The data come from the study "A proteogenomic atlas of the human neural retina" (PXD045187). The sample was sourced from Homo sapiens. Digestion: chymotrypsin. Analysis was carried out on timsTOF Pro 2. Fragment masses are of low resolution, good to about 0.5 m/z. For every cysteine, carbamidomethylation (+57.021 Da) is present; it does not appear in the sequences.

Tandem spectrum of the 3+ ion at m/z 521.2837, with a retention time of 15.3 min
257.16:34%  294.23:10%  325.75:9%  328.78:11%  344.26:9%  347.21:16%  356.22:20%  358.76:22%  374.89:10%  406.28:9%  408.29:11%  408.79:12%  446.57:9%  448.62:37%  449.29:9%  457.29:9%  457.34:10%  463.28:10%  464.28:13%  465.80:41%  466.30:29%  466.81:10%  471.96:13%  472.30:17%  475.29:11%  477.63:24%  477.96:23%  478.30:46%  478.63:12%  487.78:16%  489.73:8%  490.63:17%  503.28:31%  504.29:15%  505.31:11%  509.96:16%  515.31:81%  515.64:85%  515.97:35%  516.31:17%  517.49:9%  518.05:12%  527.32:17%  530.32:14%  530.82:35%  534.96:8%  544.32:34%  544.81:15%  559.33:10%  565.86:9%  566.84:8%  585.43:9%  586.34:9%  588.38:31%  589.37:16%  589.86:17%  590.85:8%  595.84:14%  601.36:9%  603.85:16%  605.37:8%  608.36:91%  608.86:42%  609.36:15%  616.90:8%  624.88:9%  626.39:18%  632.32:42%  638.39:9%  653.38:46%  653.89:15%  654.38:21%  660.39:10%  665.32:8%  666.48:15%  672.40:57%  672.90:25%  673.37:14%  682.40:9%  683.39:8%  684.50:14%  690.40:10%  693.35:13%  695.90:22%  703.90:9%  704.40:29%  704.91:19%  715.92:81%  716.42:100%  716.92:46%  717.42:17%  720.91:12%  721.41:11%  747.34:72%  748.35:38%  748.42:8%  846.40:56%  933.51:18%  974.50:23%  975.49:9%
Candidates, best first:
1. MSKKIKVDEFVTH	near certain, 99%
Precursor mass error: -2.6 ppm
Bond coverage: 12 of 12
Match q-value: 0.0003
Protein: Alcohol dehydrogenase class-3 (ADH5, P11766)
Protein positions: 336-348
Species: Homo sapiens
Precursor neutral mass: 1560.829 Da
Peptide ends: one end was not made by the enzyme
Order not fixed by the main ion series: none
Peak annotations:
y2 257.16
b3 347.21
y3 356.22
b6²⁺ 358.76
b7²⁺ 408.29
y11³⁺ 448.62
b8²⁺ 465.80
b4 475.29
y8²⁺ 487.78
y4 503.28
p-H2O³⁺ 515.64
b9²⁺ 530.32
y9²⁺ 544.32
b5 588.38
b5 M+1 589.37
b10²⁺ 603.85
y10²⁺ 608.36
y5 632.32
b11²⁺ 653.38
y11²⁺ 672.40
b12²⁺ 703.90
y12²⁺ 715.92
y6 747.34
y6 M+1 748.35
y7 846.40
y8 974.50
y8 M+1 975.49